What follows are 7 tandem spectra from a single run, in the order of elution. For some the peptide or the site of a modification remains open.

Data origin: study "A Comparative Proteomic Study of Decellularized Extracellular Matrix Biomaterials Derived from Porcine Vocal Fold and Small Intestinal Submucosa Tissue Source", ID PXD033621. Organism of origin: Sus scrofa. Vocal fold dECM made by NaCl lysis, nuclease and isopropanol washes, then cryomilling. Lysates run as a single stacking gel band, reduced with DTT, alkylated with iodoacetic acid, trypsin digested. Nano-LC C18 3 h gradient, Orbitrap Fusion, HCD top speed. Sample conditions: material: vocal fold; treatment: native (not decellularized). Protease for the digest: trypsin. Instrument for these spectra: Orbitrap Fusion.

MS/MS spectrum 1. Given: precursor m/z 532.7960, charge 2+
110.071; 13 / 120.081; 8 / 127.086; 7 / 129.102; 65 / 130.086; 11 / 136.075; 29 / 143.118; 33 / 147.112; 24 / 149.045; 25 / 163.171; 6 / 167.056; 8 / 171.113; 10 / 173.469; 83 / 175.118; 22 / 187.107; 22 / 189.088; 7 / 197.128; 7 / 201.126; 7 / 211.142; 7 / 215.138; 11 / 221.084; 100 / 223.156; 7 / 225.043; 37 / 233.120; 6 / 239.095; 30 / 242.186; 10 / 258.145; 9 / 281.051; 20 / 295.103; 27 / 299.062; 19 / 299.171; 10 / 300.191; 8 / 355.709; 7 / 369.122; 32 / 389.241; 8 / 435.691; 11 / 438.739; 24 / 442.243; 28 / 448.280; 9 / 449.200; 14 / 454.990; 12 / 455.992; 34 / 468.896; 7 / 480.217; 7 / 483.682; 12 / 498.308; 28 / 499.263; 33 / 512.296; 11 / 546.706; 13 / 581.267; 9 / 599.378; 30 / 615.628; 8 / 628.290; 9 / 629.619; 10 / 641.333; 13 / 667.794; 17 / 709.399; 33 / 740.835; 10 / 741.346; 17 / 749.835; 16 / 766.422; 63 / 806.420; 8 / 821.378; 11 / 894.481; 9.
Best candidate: GLQGPLGPP[+15.9949]GR (70%); or none of these (30%)
Identified fragments: y8 = 766.422; a2 = 143.118; y5 = 499.263; y7 = 709.399; y4 = 442.243; y1 = 175.118; b2 = 171.113; b3 = 299.171; y9 = 894.481

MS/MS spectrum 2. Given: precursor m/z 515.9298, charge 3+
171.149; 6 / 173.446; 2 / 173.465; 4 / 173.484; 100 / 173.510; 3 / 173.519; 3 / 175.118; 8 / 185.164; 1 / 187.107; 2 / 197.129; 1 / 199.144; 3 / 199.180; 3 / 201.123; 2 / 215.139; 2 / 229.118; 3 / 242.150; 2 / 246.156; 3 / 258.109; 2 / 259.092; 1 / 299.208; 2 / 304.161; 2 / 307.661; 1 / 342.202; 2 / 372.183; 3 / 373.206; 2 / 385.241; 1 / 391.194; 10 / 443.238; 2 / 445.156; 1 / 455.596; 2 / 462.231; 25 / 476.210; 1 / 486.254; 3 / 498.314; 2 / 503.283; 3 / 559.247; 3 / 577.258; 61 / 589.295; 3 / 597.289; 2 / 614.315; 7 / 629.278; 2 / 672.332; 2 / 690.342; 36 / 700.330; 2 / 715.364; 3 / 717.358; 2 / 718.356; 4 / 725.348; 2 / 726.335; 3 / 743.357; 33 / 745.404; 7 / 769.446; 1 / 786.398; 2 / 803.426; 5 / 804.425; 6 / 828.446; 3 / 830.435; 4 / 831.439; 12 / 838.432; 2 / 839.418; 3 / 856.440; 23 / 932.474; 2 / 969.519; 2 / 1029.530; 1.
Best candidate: K[+58.0055]VAEQELLDASER (70%); or none of these (30%)
Identified fragments: y5 = 577.258; y6 = 690.342; b6 = 743.357; y4 = 462.231; b7 = 856.440; y3 = 391.194; y1 = 175.118; b5 = 614.315; y7 = 803.426; internal LD = 229.118; b6++ = 372.183; b6-NH3 = 726.335; a7 = 828.446; b7-NH3 = 839.418; a6 = 715.364; b4 = 486.254; y5-H2O = 559.247; internal EQ = 258.109; y6-H2O = 672.332; b5-NH3 = 597.289; y8 = 932.474; b7-H2O = 838.432; internal LLD = 342.202; b6-H2O = 725.348; y2 = 304.161; internal LD-CO = 201.123; b8 = 969.519; y7-NH3 = 786.398; b5++ = 307.661

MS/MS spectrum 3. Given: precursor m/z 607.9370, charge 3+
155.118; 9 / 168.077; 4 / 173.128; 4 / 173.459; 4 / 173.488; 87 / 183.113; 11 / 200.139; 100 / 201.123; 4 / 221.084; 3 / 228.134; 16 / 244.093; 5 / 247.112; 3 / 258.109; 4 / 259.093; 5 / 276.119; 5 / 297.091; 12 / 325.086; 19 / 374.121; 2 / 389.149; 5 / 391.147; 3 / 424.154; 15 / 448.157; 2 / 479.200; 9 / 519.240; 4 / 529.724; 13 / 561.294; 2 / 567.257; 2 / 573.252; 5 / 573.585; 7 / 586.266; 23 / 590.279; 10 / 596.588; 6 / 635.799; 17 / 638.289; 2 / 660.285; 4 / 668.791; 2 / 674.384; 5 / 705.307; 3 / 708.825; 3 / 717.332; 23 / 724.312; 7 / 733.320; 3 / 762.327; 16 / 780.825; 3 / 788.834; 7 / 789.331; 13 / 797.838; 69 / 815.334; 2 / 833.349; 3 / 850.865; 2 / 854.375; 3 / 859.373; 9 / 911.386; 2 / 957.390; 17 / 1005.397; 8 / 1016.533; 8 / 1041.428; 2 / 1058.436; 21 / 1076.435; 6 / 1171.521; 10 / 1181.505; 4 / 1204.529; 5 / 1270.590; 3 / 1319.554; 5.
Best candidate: unknown

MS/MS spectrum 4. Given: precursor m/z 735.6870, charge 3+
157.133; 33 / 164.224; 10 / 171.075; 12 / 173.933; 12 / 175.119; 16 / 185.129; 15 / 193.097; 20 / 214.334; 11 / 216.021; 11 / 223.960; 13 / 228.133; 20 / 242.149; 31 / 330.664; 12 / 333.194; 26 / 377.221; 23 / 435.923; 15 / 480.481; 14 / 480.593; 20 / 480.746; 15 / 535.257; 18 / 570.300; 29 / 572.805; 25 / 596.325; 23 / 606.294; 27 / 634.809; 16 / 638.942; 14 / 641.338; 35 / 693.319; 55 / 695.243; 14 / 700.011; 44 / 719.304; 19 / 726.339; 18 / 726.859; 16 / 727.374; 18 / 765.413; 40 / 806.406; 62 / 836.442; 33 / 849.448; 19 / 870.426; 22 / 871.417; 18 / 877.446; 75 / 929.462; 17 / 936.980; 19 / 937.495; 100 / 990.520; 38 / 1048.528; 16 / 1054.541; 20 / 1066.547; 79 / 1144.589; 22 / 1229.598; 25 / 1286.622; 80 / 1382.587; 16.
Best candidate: QSN[+0.9840]NKYAASSYLALSASDWK (45%); or QSNN[+0.9840]KYAASSYLALSASDWK (45%); or none of these (10%)
Identified fragments, taking the likeliest candidate: y8 = 877.446; y7 = 806.406; y6 = 693.319; y9 = 990.520; y5 = 606.294; y2 = 333.194; b17-H2O++ = 870.426; b6-NH3 = 719.304; y4 = 535.257; y17-NH3++ = 929.462; y14-NH3++ = 726.859

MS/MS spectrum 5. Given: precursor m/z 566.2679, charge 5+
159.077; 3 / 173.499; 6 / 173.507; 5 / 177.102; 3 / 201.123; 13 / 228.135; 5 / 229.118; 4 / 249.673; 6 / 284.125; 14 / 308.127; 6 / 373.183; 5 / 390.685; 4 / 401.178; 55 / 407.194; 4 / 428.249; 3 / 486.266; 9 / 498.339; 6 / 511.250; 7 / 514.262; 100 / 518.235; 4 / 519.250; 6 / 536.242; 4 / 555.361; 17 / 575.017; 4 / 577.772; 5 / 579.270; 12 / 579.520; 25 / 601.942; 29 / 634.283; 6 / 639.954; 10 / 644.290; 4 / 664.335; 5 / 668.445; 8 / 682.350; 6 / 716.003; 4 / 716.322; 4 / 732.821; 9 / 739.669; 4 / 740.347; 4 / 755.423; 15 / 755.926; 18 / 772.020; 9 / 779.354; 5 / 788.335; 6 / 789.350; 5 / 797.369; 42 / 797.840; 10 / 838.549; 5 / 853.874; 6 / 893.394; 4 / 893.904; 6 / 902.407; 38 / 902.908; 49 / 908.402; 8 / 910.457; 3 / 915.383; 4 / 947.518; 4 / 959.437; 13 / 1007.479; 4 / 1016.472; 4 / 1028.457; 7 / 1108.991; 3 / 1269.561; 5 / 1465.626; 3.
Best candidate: no peptide assigned

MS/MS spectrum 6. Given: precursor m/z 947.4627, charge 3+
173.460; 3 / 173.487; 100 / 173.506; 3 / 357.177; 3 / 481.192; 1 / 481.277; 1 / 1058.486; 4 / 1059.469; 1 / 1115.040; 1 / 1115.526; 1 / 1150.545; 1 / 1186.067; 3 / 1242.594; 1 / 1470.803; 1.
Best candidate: VEQIAAIAQELN[+0.9840]ELDYHDAVNVNDR (20%); or VEQIAAIAQELNELDYHDAVN[+0.9840]VNDR (20%); or VEQIAAIAQELNELDYHDAVNVN[+0.9840]DR (15%); or none of these (45%)
Too few site-determining ions to place the modification firmly.
Identified fragments, taking the likeliest candidate: y18++ = 1058.486; y21++ = 1186.067; b3 = 357.177; y20++ = 1150.545; y19++ = 1115.040; y22++ = 1242.594

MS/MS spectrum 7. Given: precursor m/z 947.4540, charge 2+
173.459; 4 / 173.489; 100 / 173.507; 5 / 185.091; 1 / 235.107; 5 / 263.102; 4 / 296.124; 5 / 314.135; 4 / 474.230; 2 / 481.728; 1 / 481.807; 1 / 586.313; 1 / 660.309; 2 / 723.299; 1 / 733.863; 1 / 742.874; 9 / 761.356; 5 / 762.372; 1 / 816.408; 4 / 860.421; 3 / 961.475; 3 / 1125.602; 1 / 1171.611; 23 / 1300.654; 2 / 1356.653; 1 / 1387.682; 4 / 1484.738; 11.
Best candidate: DFFPSEPLTVTWS[+27.9949]PSR (45%); or DFFPSEPLTVTWSPS[+27.9949]R (45%)
Too few site-determining ions to place the modification firmly.
Identified fragments, taking the likeliest candidate: y10 = 1171.611; y13 = 1484.738; y13++ = 742.874; a2 = 235.107; internal PSE-H2O = 296.124; y6 = 761.356; y14++ = 816.408; internal PSE = 314.135; b2 = 263.102; y12 = 1387.682; y8 = 961.475; y7 = 860.421; y11 = 1300.654; y5 = 660.309; y4 = 474.230; y13-H2O++ = 733.863; b6 = 723.299; y10++ = 586.313